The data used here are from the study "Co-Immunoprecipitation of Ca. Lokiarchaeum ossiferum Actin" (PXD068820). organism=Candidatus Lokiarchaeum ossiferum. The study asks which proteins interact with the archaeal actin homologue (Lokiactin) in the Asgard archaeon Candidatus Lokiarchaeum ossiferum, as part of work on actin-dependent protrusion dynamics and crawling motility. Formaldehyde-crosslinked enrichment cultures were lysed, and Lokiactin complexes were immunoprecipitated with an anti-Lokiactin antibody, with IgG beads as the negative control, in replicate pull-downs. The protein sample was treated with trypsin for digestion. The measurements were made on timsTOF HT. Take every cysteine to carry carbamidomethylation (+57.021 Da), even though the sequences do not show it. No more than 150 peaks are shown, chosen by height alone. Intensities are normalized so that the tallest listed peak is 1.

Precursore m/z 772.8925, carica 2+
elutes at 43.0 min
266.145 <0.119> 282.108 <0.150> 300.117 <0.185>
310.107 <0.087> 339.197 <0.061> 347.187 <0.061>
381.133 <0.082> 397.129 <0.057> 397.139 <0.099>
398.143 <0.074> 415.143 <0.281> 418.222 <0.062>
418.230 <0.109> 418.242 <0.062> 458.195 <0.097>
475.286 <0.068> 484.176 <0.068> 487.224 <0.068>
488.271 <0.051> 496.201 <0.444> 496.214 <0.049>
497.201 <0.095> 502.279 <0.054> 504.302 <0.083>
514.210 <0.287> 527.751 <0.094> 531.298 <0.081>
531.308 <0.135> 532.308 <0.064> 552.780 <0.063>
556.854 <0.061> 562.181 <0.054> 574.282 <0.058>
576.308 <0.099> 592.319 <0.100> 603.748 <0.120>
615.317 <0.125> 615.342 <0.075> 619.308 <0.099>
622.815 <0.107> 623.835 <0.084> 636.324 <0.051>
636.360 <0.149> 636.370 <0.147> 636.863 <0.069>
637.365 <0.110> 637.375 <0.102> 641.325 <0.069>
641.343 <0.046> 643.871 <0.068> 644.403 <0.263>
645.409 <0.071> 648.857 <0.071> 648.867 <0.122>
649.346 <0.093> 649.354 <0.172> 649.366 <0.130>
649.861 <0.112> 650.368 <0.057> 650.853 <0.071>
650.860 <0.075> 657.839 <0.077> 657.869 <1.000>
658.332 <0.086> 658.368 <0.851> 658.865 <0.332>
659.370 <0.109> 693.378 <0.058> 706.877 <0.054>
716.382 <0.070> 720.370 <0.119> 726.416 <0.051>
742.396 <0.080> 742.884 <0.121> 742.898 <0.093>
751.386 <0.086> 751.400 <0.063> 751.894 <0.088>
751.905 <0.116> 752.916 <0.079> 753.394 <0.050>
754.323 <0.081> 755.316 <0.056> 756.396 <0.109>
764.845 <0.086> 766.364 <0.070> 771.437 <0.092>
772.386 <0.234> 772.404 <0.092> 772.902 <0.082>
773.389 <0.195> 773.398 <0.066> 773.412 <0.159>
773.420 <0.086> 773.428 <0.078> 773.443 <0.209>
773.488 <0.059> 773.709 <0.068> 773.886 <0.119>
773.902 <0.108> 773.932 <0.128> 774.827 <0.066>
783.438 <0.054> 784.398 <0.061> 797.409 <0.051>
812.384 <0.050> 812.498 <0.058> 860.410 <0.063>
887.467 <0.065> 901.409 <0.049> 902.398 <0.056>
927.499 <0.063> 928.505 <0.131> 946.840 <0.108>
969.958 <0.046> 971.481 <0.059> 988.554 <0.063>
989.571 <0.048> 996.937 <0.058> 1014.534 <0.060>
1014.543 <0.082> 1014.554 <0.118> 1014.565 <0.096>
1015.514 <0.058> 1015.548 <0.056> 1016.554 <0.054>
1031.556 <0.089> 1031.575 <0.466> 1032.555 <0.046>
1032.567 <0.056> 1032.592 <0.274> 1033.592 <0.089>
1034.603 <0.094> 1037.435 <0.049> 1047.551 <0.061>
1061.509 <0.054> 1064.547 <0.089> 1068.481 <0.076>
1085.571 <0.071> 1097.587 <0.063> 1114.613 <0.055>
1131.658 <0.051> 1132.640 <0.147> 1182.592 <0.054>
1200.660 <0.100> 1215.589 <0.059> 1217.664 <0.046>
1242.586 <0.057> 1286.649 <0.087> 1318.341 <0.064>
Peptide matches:
1. DDPSVSK[Carbamyl]EILAEAK, highly likely, 90%
PTMs: carbamylation on K7 | Calculated monoisotopic mass: 1543.7730 Da | Explained intensity: 37% | Bond coverage: 8 of 13 | Protein: Immunoglobulin G-binding protein A (spa, P38507) | Residues: 305-318 | Taxon: Staphylococcus aureus | Observed mass: 1543.770 Da
Peak labels:
mz,ion
657.87,y12^2+
658.37,y12^2+ isotope
1031.58,y9
496.20,b5-H2O
658.87,y12^2+ 2nd isotope
514.21,b5
415.14,b4
644.40,y6
300.12,a3
649.35,y12-NH3^2+
531.31,y5
649.86,y12-NH3^2+ isotope
418.23,y4
659.37,y12^2+ 3rd isotope
756.40,y7-NH3
1200.66,y11-NH3
397.14,b4-H2O
497.20,b5-H2O isotope
310.11,b3-H2O
1014.54,y9-NH3
754.32,b7-H2O
645.41,y6 isotope
648.86,y12-H2O^2+
532.31,y5 isotope
927.50,y8-NH3
347.19,y3
650.37,y12-NH3^2+ 2nd isotope
755.32,b7-NH3
706.88,y13-NH3^2+
1217.66,y11